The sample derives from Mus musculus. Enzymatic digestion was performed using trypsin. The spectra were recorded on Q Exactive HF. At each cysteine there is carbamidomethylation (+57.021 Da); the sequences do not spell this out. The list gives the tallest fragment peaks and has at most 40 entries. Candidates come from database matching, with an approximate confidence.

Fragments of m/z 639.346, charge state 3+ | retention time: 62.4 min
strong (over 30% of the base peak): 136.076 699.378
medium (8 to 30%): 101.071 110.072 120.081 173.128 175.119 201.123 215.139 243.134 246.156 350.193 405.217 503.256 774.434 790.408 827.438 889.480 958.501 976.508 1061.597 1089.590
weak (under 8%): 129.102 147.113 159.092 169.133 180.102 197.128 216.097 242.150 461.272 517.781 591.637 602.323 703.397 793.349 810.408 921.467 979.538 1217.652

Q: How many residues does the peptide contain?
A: Residues: 16.

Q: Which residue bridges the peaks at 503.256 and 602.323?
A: The observed gap, 99.067, agrees with the residue mass of valine (V), 99.068.

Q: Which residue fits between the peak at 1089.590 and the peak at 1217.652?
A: Observed 128.062, residue mass 128.059, matched to glutamine (Q).

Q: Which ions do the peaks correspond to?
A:
y1 +R: 175.119
y2 +A: 246.156
y4 +QE: 503.256
y5 +V: 602.323
y6 +P: 699.378
y6++: 350.193
y7 +Q: 827.438
b2 +EI: 243.134
b6: 790.408
b7 +V: 889.480
b8 +S: 976.508
b9 +I: 1089.590
b10 +Q: 1217.652
y7-NH3: 810.408
y7-H2O++: 405.217
b8-H2O: 958.501
a2: 215.139
a9: 1061.597
PV-CO internal: 169.133
SI-CO internal: 173.128
PV internal: 197.128
SI internal: 201.123
IQ internal: 242.150
Imm-Q: 101.071
Imm-Y: 136.076

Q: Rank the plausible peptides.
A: EIRDLYVSIQPVQEAR (99%)

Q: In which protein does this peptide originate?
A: RNA 3'-terminal phosphate cyclase (RtcA, Q9D7H3), residues 221 to 236.